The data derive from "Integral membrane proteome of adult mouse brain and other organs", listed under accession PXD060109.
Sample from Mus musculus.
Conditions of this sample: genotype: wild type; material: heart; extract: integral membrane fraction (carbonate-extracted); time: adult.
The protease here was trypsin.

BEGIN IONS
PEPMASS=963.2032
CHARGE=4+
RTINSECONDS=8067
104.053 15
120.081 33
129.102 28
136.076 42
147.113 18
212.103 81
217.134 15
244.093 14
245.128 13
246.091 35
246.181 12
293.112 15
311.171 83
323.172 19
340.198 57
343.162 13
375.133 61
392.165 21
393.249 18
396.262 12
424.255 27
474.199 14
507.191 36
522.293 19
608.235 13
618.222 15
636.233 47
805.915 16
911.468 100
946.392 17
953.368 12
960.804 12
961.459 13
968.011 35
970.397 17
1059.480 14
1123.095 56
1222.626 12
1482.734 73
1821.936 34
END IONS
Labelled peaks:
mz,ion
147.11,y1+
246.18,y2+
393.25,y3+
522.29,y4+
1222.63,y10+
1482.73,y12+
805.92,y13++
1821.94,y15+
911.47,y15++
968.01,y16++
1123.10,y19++
960.80,y24+++
246.09,b2+
375.13,b3+
474.20,b4+
970.40,b8+
129.10,y1-H2O+
953.37,b8-NH3+
212.10,internal PN
217.13,internal PF-CO
244.09,internal NE
245.13,internal PF
293.11,internal YE
311.17,internal PNV
340.20,internal PNK
343.16,internal NEV
392.17,internal PFM[+15.9949]
424.26,internal PNVI
507.19,internal PFM[+15.9949]D
636.23,internal PFM[+15.9949]DE
104.05,immonium M
120.08,immonium F
136.08,immonium Y
Potential peptides:
1. MNEVGFYEPFM[+15.9949]DEPNVIPNKPYTEEELVEFVK (fairly high, 90%)
PTMs: oxidation on M11
Chemical formula: C176H257N37O56S2
Calculated monoisotopic mass: 3848.7841 Da
Precursor error: -0.1 ppm
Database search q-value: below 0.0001
Order not fixed by the main ion series: M1-N2, G5-E8, P9-E13, P14-V16, P18-N19, P21-Y22, T23-V28